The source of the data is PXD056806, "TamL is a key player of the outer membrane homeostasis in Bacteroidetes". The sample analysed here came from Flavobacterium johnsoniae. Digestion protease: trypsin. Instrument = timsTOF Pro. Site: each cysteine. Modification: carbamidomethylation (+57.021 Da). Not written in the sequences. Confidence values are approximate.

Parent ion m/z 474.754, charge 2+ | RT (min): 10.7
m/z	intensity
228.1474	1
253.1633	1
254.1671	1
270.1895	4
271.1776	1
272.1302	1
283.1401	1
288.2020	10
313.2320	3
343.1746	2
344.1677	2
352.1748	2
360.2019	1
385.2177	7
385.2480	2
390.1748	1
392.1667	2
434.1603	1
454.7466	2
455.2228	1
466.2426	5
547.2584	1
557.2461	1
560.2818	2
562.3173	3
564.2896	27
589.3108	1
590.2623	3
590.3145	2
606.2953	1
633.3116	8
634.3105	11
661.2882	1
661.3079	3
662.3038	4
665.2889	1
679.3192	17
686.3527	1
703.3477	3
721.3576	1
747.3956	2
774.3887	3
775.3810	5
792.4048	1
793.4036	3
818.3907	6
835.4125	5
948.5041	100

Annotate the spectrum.
ion	m/z
b2-17	253.1633
b2	270.1895
y3-17	343.1746
b6(2+)	352.1748
y3	360.2019
b3	385.2177
internal GFNA	390.1748
precursor-17(2+)	466.2426
y5-17	547.2584
y5	564.2896
b5	589.3108
y6	679.3192
b6	703.3477
b7	774.3887
y7-17	818.3907
y7	835.4125
precursor	948.5041

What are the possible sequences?
IRN(deam)GFNAR (confidence 99%)

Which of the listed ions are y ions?
y3, y5, y6 and y7.

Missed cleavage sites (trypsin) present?
Cleavage was missed after R2, for a total of 1.

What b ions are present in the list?
b2, b3, b5, b6 and b7.

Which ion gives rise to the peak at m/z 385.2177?
Assignment for m/z 385.2177: b3, i.e. the first 3 residues (IRN), charge 1+.